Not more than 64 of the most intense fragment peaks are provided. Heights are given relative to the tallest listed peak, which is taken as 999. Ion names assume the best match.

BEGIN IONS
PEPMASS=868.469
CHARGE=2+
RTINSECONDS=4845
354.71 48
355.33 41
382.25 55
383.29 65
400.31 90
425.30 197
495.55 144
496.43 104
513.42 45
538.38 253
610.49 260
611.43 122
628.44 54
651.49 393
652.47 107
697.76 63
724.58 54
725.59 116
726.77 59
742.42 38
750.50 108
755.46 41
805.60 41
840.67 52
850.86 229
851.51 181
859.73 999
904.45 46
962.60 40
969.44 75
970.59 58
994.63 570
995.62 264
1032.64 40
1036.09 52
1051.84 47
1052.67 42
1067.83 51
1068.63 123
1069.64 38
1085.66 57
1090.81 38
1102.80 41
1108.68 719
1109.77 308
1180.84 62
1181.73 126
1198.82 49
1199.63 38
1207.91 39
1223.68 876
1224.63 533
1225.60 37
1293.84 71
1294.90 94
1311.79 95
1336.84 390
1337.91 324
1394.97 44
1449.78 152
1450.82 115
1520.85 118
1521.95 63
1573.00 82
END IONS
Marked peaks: [(382.25, "b4-H2O"), (383.29, "b4-NH3"), (400.31, "b4"), (425.30, "y3"), (513.42, "b5"), (538.38, "y4"), (610.49, "b6-H2O"), (628.44, "b6"), (651.49, "y5"), (652.47, "y5 iso1"), (724.58, "b7-H2O"), (725.59, "y12²⁺"), (742.42, "b7"), (750.50, "y6"), (859.73, "prec-H2O²⁺"), (969.44, "b9-NH3"), (970.59, "b9-NH3 iso1"), (994.63, "y8"), (995.62, "y8 iso1"), (1068.63, "b10-NH3"), (1069.64, "b10-NH3 iso1"), (1085.66, "b10"), (1108.68, "y9"), (1109.77, "y9 iso1"), (1180.84, "b11-H2O"), (1181.73, "b11-NH3"), (1198.82, "b11"), (1199.63, "b11 iso1"), (1223.68, "y10"), (1224.63, "y10 iso1"), (1293.84, "b12-H2O"), (1294.90, "b12-NH3"), (1311.79, "b12"), (1336.84, "y11"), (1337.91, "y11 iso1"), (1449.78, "y12"), (1450.82, "y12 iso1"), (1520.85, "y13"), (1521.95, "y13 iso1"), (1573.00, "b14-NH3")]
Proposed peptide: QSALLDNPFVLLYDK - secure, 99%
Chemical formula: C81H126N18O24 | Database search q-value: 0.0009 | Residues the ladder does not order: Q1-S2, P8-F9, Y13-K15

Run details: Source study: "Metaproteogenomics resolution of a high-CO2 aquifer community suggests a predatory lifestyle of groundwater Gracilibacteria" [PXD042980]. Sample details: organism: groundwater microbial community; material: filtered groundwater biomass; setting: high-CO2 cold-water geyser groundwater; extract: SDS protein extract, in-gel tryptic digest. Proteolysis was carried out with trypsin. Tandem mass spectra were obtained on LTQ Orbitrap Elite by means of CID fragmentation. The fragment scans are low resolution (about ±0.5 m/z).